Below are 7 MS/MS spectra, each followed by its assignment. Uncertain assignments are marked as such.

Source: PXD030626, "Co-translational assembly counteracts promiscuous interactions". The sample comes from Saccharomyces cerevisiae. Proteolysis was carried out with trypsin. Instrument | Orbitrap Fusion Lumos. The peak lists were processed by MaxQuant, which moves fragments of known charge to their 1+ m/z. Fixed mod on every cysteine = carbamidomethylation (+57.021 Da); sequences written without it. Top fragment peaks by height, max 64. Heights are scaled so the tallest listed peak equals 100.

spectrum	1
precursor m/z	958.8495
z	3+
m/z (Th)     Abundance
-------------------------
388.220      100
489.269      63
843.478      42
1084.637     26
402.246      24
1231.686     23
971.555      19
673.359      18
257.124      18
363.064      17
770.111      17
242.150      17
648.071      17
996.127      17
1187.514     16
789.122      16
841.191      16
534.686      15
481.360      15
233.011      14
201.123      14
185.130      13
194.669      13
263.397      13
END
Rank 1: SLIDEDLLDTQTFSVLLQQLLTPGSK
How sure: 0.60
Labelled peaks: 388.220: y4 | 489.269: y5 | 971.555: y9 | 1084.637: y10 | 201.123: b2 | 242.150: LQ internal | 257.124: QQ internal

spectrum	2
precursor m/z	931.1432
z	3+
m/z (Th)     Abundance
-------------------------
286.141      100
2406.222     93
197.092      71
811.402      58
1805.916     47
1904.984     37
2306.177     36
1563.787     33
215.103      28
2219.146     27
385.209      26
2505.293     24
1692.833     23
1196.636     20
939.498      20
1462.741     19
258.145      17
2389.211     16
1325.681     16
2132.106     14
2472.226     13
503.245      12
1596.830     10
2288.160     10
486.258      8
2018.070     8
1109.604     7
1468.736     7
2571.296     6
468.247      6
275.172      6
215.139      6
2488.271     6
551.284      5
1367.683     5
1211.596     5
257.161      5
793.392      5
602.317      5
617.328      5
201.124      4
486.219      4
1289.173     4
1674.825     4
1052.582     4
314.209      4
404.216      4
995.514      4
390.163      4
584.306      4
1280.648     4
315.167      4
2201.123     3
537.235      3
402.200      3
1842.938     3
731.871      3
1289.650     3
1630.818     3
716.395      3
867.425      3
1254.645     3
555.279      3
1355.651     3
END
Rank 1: (ac)-TAAVTSSNIVLETHESGIKPYFEQK
How sure: 0.99
Modified residues: acetylation on the N-terminus; Precursor error: +0.1 ppm; Backbone bonds with an ion: 21 of 24; From protein: 26S proteasome regulatory subunit 8 homolog (RPT6, Q01939)
Labelled peaks: 275.172: y2 | 404.216: y3 | 551.284: y4 | 811.402: y6 | 939.498: y7 | 1052.582: y8 | 1109.604: y9 | 1196.636: y10 | 1325.681: y11 | 1462.741: y12 | 731.871: y12^2 | 1563.787: y13 | 1692.833: y14 | 1805.916: y15 | 1904.984: y16 | 2018.070: y17 | 2132.106: y18 | 2219.146: y19 | 2306.177: y20 | 1289.173: y23^2 | 215.103: b2 | 286.141: b3 | 385.209: b4 | 486.258: b5 | 257.161: y2-H2O | 793.392: y6-H2O | 1674.825: y14-H2O | 2201.123: y19-H2O | 2288.160: y20-H2O | 2389.211: y21-H2O | 2488.271: y22-H2O | 1280.648: y23-NH3^2 | 197.092: b2-H2O | 468.247: b5-H2O | 555.279: b6-H2O | 258.145: a3 | 201.124: VT internal | 315.167: SNI internal | 390.163: TSSN internal | 402.200: SSNI internal | 537.235: PYFE internal

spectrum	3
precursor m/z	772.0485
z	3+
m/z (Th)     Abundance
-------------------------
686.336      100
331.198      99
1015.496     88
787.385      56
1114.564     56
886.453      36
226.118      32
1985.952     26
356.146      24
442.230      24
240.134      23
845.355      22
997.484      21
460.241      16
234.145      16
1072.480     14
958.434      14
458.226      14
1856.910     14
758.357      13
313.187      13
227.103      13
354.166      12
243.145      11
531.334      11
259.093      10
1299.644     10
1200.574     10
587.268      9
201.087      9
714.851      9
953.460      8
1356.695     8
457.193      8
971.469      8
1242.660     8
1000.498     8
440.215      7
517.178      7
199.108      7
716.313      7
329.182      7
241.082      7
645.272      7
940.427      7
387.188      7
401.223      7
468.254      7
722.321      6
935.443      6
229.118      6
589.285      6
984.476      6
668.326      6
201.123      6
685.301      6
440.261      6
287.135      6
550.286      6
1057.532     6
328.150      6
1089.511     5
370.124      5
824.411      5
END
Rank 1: AEKEEEEINKVEVTPEEPSK
How sure: 0.99
Modified residues: none; Precursor error: +0.6 ppm; Backbone bonds with an ion: 17 of 19; From protein: Conserved oligomeric Golgi complex subunit 8 (COG8, Q04632)
Labelled peaks: 234.145: y2 | 331.198: y3 | 460.241: y4 | 589.285: y5 | 686.336: y6 | 787.385: y7 | 886.453: y8 | 1015.496: y9 | 1114.564: y10 | 1242.660: y11 | 1356.695: y12 | 1856.910: y16 | 1985.952: y17 | 1057.532: y18^2 | 201.087: b2 | 329.182: b3 | 458.226: b4 | 587.268: b5 | 716.313: b6 | 845.355: b7 | 958.434: b8 | 1072.480: b9 | 1200.574: b10 | 1299.644: b11 | 714.851: b12^2 | 313.187: y3-H2O | 442.230: y4-H2O | 668.326: y6-H2O | 997.484: y9-H2O | 984.476: y17-H2O^2 | 440.215: b4-H2O | 940.427: b8-H2O | 199.108: TP internal | 201.123: VT internal | 227.103: PE internal | 229.118: VE internal | 241.082: EE-H2O internal | 243.145: NK internal | 259.093: EE internal | 328.150: TPE internal | 356.146: PEE internal | 387.188: EKE internal | 457.193: TPEE internal | 517.178: EEEE internal

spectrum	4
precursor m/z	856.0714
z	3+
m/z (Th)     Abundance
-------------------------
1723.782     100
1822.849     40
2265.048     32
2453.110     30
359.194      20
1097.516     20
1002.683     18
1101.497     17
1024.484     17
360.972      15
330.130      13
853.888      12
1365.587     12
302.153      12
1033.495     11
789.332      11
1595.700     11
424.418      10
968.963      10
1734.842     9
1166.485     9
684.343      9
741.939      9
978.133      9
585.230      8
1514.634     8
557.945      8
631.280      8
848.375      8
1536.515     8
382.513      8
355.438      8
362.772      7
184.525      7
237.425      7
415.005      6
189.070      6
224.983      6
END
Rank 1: MKPGSENSEKM(ox)LDLFEKYM(ox)TR
How sure: 0.40
Lower-ranked matches: M(ox)KPGSENSEKM(ox)LDLFEKYMTR, 0.10; M(ox)KPGSENSEKMLDLFEKYM(ox)TR, 0.10
The doubt is over which residue is modified.
Labelled peaks, taking the likeliest candidate: 1822.849: y14 | 968.963: y15^2 | 1033.495: y16^2 | 1723.782: b15 | 1024.484: y16-H2O^2 | 853.888: b15-NH3^2

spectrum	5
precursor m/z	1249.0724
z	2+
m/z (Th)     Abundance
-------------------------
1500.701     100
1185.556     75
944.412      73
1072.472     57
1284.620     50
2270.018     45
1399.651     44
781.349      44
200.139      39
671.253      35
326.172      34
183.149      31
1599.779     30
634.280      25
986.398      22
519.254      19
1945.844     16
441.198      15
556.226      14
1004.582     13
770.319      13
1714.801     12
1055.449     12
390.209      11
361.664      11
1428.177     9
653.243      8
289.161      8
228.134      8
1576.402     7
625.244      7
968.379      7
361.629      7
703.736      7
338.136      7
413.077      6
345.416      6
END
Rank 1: NIPIDDDDVTDVLQYFDETNR
How sure: 0.99
Modified residues: none; Precursor error: +0.4 ppm; Backbone bonds with an ion: 14 of 20; From protein: Tyrosine-protein phosphatase YVH1 (YVH1, Q02256)
Labelled peaks: 289.161: y2 | 390.209: y3 | 519.254: y4 | 634.280: y5 | 781.349: y6 | 944.412: y7 | 1072.472: y8 | 1185.556: y9 | 1284.620: y10 | 1399.651: y11 | 1500.701: y12 | 1599.779: y13 | 1714.801: y14 | 2270.018: y19 | 228.134: b2 | 1055.449: y8-NH3 | 200.139: a2 | 326.172: PID internal | 441.198: PIDD internal | 556.226: PIDDD internal | 671.253: PIDDDD internal

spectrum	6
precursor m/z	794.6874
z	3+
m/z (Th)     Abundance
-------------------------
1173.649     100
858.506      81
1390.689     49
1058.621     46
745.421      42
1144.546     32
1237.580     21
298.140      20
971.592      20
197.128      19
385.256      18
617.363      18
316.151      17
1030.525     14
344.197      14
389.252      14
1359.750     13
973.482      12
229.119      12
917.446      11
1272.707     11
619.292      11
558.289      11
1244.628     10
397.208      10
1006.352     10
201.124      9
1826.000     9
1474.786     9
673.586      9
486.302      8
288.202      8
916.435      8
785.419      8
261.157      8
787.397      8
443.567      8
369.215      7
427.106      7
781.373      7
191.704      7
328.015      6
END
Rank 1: DSFGPDYSLYPMLDDLYENK
How sure: 0.60
Labelled peaks: 261.157: y2 | 781.373: y6 | 1237.580: y10 | 619.292: y10^2

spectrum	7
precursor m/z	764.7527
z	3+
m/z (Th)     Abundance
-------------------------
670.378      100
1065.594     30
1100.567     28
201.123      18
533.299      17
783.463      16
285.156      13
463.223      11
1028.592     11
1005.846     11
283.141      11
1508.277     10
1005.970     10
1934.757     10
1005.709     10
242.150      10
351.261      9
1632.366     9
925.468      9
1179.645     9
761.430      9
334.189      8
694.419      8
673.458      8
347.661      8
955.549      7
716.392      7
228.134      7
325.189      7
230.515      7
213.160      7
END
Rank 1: LNGLFALPGMVNPGQLPPSLEK
How sure: 0.90
Modified residues: none; Precursor error: +0.7 ppm; Backbone bonds with an ion: 6 of 21; From protein: Altered inheritance of mitochondria protein 21 (AIM21, P40563)
Labelled peaks: 670.378: y6 | 783.463: y7 | 1065.594: y10 | 533.299: y10^2 | 1179.645: y11 | 228.134: b2 | 285.156: b3 | 201.123: SL internal | 242.150: QL internal | 283.141: PGQ internal